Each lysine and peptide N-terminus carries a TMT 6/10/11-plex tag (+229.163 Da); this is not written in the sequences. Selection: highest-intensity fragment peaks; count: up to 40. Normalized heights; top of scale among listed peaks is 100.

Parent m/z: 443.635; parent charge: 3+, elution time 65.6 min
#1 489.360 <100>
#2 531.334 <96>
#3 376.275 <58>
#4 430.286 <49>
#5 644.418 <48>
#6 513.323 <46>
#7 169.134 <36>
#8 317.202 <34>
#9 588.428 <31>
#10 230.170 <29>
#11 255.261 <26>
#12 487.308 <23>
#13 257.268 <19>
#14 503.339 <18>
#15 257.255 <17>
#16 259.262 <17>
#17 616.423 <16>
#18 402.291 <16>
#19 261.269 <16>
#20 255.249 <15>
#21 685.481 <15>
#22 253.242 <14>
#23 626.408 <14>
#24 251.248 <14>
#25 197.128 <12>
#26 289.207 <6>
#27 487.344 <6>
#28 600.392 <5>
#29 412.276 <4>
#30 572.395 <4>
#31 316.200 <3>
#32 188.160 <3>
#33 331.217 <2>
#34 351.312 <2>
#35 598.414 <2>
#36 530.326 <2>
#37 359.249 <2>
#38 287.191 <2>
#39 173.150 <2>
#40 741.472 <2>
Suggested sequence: SITLPVLK
Estimated confidence: tentative, 50%
Not ruled out: STILPVLK [speculative, 25%]
The order of two neighbouring residues is in doubt.
Neutral mass: 1327.883 Da
Explained peaks (top candidate): [(169.13, "int. PV-28"), (197.13, "int. PV"), (230.17, "intact tag"), (289.21, "a1"), (317.20, "b1"), (359.25, "y1-17"), (376.28, "y1"), (402.29, "a2"), (412.28, "b2-18"), (430.29, "b2"), (489.36, "y2"), (503.34, "a3"), (513.32, "b3-18"), (531.33, "b3"), (588.43, "y3"), (616.42, "a4"), (626.41, "b4-18"), (644.42, "b4"), (685.48, "y4"), (741.47, "b5")]

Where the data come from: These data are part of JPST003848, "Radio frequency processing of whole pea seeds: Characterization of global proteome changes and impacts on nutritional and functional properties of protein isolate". organism=Lathyrus oleraceus subsp. oleraceus. Experimental condition: material: seed protein isolate. enzyme=trypsin. What were the spectra measured on? Q Exactive.